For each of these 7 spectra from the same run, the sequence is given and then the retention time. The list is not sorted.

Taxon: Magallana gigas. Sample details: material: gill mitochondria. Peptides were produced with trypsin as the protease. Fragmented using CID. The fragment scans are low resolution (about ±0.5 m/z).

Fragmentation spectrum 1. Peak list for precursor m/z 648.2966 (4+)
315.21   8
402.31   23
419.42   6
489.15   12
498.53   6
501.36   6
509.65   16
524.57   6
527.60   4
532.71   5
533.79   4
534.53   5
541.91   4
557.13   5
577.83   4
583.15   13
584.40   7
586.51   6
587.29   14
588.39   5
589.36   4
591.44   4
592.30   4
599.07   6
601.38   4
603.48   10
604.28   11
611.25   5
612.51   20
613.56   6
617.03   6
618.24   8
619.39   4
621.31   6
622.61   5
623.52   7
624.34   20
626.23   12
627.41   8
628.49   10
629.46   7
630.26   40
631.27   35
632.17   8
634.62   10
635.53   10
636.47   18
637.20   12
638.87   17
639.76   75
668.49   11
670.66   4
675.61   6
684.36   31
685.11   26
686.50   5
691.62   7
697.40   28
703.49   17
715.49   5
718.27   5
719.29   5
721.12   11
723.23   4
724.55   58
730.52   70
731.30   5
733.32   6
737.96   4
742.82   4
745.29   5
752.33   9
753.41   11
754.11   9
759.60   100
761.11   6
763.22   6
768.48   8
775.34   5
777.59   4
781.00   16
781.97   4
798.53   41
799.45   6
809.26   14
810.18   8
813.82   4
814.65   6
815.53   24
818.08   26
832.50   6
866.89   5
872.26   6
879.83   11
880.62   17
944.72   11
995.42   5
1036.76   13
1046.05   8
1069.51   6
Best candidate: DKDHLGIEGSDEAPMYEDSVSPAK
P(correct): 0.99
Peak labels: 315.21 = y3, 402.31 = y4, 501.36 = y5, 612.51 = y11++, 630.26 = b17+++, 639.76 = b12-H2O++, 668.49 = b18+++, 684.36 = b13++, 703.49 = y7 or y13-H2O++, 730.52 = b20+++, 759.60 = b21+++, 798.53 = b15++, 815.53 = b23+++ or y8-NH3, 832.50 = y8, 879.83 = b16++, 944.72 = b17++, 995.42 = y9
Elution time: 48.0 minutes

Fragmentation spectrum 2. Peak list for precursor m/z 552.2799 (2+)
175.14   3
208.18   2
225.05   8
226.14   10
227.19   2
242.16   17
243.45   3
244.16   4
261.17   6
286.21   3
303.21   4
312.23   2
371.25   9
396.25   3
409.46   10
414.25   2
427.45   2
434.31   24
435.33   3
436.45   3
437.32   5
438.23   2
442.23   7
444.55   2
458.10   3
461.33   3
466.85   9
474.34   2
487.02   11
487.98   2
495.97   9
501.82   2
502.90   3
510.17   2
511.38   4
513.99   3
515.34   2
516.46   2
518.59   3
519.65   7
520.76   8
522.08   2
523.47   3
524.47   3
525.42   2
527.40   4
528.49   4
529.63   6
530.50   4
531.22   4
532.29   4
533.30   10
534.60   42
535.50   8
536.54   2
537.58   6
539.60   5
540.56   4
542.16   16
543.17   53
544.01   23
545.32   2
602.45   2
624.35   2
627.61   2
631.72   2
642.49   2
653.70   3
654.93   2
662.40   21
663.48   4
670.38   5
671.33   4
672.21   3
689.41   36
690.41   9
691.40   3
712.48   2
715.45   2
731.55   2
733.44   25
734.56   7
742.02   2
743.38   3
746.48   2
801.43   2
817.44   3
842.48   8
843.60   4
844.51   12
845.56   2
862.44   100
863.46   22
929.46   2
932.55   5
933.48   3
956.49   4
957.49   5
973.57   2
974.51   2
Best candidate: IQEALDMQR
P(correct): 0.99
Peak labels: 175.14 = y1, 225.05 = b2-NH3, 242.16 = b2, 286.21 = y2-NH3, 303.21 = y2, 371.25 = b3, 434.31 = y3, 435.33 = y3 iso1, 442.23 = b4, 487.02 = y8-H2O++, 495.97 = y8++, 532.29 = y4-NH3, 543.17 = prec-H2O++, 662.40 = y5, 663.48 = y5 iso1, 670.38 = b6, 715.45 = y6-H2O, 733.44 = y6, 734.56 = y6 iso1, 801.43 = b7, 844.51 = y7-H2O, 845.56 = y7-H2O iso1, 862.44 = y7, 863.46 = y7 iso1, 929.46 = b8
Elution time: 32.9 minutes

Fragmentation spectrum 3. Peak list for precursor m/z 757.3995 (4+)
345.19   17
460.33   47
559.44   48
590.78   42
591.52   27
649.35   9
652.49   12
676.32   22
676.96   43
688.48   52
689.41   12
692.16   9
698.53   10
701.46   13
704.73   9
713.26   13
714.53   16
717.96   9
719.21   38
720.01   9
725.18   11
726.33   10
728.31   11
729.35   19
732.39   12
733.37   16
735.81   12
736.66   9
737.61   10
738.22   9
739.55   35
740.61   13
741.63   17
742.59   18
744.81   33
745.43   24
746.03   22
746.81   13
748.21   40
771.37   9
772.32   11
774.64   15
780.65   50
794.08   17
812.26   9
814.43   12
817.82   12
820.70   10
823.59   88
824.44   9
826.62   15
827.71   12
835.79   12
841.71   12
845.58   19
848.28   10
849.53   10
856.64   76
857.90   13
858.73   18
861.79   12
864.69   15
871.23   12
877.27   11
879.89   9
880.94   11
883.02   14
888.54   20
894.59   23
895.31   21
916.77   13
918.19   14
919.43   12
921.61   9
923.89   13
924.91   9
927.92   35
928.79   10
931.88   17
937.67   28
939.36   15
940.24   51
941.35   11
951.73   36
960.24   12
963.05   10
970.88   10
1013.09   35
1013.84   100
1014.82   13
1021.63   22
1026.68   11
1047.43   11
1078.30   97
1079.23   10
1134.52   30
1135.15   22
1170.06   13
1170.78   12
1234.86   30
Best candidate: SEAEGLLDSGIKNQQKVDELLAEVDVAR
P(correct): 0.99
Peak labels: 345.19 = y3, 460.33 = y4, 559.44 = y5, 688.48 = y6, 689.41 = y6 iso1, 719.21 = b20+++, 780.65 = b22+++, 823.59 = b23+++, 927.92 = b26+++, 951.73 = b27+++, 1021.63 = b19++, 1078.30 = b20++, 1134.52 = b21++, 1234.86 = b23++
Elution time: 74.6 minutes

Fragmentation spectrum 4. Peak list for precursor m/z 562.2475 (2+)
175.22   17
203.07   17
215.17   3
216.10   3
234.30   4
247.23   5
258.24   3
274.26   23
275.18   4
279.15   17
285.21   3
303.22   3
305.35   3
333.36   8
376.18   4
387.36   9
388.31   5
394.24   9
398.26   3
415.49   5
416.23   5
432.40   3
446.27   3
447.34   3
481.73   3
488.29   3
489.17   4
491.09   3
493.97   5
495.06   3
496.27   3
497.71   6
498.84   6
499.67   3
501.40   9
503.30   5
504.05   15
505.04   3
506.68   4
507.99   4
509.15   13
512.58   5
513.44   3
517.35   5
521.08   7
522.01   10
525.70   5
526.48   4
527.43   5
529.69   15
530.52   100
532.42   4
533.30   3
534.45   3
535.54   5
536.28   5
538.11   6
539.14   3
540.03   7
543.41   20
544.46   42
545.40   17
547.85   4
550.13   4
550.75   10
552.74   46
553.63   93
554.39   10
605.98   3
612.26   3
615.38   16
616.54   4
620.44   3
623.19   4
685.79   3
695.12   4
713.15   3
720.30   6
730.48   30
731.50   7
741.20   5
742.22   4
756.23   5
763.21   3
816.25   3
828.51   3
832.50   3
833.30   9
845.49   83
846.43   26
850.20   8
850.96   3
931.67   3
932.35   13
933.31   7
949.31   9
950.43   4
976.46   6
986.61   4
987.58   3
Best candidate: M(+15.99)MDDNNLVR
P(correct): 0.90
Also possible: MM(+15.99)DDNNLVR (0.05)
Peak labels, assuming the first: 175.22 = y1, 274.26 = y2, 279.15 = b2, 376.18 = b3-H2O, 387.36 = y3, 394.24 = b3, 501.40 = y4, 509.15 = b4, 553.63 = prec-H2O++, 615.38 = y5, 616.54 = y5 iso1, 623.19 = b5, 720.30 = b6-NH3, 730.48 = y6, 731.50 = y6 iso1, 833.30 = b7-NH3, 845.49 = y7, 846.43 = y7 iso1, 932.35 = b8-NH3, 933.31 = b8-NH3 iso1, 949.31 = b8, 950.43 = b8 iso1, 976.46 = y8
Elution time: 27.5 minutes

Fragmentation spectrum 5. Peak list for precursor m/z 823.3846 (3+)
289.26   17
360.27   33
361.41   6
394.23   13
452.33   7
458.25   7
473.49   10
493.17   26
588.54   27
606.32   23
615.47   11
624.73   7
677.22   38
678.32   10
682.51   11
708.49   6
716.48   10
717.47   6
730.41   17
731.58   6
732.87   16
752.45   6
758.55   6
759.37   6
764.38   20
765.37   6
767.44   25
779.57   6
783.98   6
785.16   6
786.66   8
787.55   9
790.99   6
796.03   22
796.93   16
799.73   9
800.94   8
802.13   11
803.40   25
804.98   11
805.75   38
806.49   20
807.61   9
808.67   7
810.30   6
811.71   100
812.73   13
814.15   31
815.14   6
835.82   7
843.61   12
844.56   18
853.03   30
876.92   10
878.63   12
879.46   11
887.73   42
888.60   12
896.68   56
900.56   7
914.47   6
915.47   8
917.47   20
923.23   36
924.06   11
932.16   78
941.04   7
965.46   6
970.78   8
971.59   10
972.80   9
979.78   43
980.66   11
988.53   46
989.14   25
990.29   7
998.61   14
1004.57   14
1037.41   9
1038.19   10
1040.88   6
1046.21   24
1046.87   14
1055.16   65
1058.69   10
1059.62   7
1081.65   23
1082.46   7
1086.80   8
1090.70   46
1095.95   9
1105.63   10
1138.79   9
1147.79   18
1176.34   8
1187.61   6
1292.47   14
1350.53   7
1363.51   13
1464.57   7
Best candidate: DYDVLASNSANAAATSNSQDIANR
P(correct): 0.99
Peak labels: 289.26 = y2, 360.27 = y3, 361.41 = y3 iso1, 394.23 = b3, 493.17 = b4, 606.32 = b5, 615.47 = y12-H2O++, 677.22 = b6, 678.32 = b6 iso1, 682.51 = b14++, 716.48 = y6, 732.87 = b15++, 752.45 = y15++, 764.38 = b7, 765.37 = b7 iso1, 767.44 = b16-H2O++, 796.03 = y16++, 803.40 = y7, 853.03 = y17++, 876.92 = b18++, 896.68 = y18++, 917.47 = y8, 932.16 = y19++, 941.04 = b19++, 965.46 = b9, 988.53 = y20++, 998.61 = b20++, 1004.57 = y9, 1038.19 = y21++, 1046.21 = b21-H2O++, 1055.16 = b21++, 1081.65 = b22-H2O++, 1090.70 = b22++, 1105.63 = y10, 1147.79 = b23++, 1292.47 = b13, 1363.51 = b14, 1464.57 = b15
Elution time: 49.2 minutes

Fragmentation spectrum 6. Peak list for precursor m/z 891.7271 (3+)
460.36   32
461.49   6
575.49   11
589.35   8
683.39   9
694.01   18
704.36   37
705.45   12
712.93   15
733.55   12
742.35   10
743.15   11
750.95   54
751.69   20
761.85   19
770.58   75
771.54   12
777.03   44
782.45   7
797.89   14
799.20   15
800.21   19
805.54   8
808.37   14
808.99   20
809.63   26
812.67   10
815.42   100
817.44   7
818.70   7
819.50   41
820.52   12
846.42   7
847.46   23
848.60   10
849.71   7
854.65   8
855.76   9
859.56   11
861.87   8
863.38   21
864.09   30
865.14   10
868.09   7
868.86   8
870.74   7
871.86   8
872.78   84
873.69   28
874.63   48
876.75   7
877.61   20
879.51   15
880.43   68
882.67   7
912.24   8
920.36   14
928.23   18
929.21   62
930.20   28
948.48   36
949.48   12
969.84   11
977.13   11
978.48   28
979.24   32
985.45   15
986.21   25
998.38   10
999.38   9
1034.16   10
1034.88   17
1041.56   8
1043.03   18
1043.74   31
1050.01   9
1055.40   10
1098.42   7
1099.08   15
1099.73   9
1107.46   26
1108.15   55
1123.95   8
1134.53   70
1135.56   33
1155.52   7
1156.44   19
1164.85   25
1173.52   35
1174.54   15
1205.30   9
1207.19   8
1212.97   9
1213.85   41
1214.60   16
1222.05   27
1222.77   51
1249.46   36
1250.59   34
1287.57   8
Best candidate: TEDNEEVIKDNHDWEDEDSVVR
P(correct): 0.99
Peak labels: 460.36 = y4, 461.49 = y4 iso1, 575.49 = y5, 589.35 = b5, 694.01 = y11++, 704.36 = y6, 705.45 = y6 iso1, 712.93 = b12++, 750.95 = y12++, 770.58 = b13++, 777.03 = y19+++, 808.37 = y13++, 815.42 = y20+++, 817.44 = b7, 819.50 = y7, 820.52 = y7 iso1, 863.38 = b14++ or y14-H2O++, 872.78 = y14++, 928.23 = b15++, 929.21 = y15++, 948.48 = y8, 949.48 = y8 iso1, 978.48 = y16++, 985.45 = b16++, 1041.56 = b9-NH3 or b17-NH3++, 1043.03 = y17++, 1050.01 = b17++, 1107.46 = b18++ or y18++, 1134.53 = y9, 1135.56 = y9 iso1, 1164.85 = y19++, 1173.52 = b10, 1174.54 = b10 iso1, 1222.05 = y20++, 1249.46 = y10, 1250.59 = y10 iso1, 1287.57 = b11
Elution time: 46.8 minutes

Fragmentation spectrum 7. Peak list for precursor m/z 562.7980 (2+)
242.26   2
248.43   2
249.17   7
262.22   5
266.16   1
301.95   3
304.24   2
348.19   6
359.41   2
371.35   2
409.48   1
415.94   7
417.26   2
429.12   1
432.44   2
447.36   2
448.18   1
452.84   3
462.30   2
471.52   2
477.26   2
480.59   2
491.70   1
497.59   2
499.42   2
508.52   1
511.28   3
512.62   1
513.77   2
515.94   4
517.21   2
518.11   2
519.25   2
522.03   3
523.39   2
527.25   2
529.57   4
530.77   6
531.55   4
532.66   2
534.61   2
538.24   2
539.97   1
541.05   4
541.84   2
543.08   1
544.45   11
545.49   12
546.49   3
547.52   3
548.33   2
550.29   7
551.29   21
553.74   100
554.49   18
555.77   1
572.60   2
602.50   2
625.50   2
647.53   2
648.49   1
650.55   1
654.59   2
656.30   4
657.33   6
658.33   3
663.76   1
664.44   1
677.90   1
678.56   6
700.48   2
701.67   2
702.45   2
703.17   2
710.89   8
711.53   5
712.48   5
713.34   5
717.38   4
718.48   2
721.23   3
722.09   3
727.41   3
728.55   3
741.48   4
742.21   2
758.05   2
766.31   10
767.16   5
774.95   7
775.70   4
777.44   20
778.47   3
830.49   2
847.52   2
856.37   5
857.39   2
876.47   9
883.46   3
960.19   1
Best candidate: M(+15.99)TVVDTTITK
P(correct): 0.95
Peak labels: 249.17 = b2, 348.19 = b3, 545.49 = y5-H2O, 546.49 = y5-H2O iso1, 553.74 = prec-H2O++, 777.44 = y7, 778.47 = y7 iso1, 876.47 = y8
Elution time: 29.8 minutes